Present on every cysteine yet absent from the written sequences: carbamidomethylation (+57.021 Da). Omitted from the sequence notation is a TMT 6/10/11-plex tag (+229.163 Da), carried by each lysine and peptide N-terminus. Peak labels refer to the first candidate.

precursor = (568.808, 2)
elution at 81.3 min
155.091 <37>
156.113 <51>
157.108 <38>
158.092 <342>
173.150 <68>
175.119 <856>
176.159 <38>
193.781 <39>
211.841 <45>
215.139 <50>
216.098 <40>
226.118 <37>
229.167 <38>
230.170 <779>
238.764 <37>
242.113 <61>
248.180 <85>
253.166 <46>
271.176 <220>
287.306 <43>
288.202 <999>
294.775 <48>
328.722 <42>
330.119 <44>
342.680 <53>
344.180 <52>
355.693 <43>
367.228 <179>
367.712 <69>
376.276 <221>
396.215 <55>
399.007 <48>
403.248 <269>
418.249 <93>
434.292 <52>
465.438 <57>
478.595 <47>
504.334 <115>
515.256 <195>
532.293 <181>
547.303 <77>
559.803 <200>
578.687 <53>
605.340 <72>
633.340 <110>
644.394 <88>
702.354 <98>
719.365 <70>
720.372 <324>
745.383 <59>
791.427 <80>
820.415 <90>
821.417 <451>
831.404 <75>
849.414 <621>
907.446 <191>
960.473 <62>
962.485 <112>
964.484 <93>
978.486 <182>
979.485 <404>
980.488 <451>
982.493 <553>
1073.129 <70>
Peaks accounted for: y1 (175.119), y2 (288.202), y6 (719.365), y7 (820.415), b2 (418.249), b3 (532.293), b4 (633.340), b5 (720.372), b6 (849.414), y1-H2O (157.108), y1-NH3 (158.092), y2-NH3 (271.176), b6-H2O (831.404), a6 (821.417), parent-H2O++ (559.803), int TN (216.098), cleaved tag (230.170)
Candidate: STNTSELR 0.99
Chemical formula: C43[13C]4H82N13[15N]O18; Intensity explained: 53%; Bonds covered: 7 of 7; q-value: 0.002; From protein: Transcription factor RelB (RELB, Q01201)

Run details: The material is from Homo sapiens. Sample conditions: material: lung tissue; clinical group: never-smoker lung adenocarcinoma without EGFR or ALK alteration; extract: tryptic peptides, high-pH reversed-phase fraction, global proteome; fraction: 17. Cleavage enzyme: trypsin. Spectra were acquired by HCD fragmentation; the instrument was Q Exactive.